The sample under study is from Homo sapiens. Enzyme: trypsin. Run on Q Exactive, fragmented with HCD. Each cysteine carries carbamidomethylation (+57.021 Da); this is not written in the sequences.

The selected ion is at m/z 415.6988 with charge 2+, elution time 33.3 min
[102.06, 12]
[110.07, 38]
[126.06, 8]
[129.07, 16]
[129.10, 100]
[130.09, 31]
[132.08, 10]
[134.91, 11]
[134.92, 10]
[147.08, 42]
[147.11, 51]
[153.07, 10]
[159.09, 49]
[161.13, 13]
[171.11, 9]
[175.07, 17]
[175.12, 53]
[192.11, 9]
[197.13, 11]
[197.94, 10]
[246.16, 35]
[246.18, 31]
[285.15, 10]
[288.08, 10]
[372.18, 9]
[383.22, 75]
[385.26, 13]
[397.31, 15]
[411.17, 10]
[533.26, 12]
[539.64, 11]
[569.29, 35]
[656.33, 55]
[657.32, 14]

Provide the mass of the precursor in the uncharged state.
829.383 Da, the result of (m/z minus 1.00728) times 2.

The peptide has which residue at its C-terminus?
Arginine (R).

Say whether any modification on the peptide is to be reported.
No.

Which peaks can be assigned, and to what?
y1 175.12
y2 246.16
y3 383.22
y4 569.29
y4++ 285.15
y5 656.33
y6++ 372.18
b2 175.07
a2 147.08
imm(H) 110.07
imm(W) 159.09

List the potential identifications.
1. SSSWHAR | 99%

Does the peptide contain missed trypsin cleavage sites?
It has none.

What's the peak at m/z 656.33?
Ion y5 is the peak at m/z 656.33: the last 5 residues (SWHAR), charge 1+.

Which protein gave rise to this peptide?
Proteasome activator complex subunit 4 (PSME4, Q14997), residues 1652 to 1658.

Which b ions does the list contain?
b2.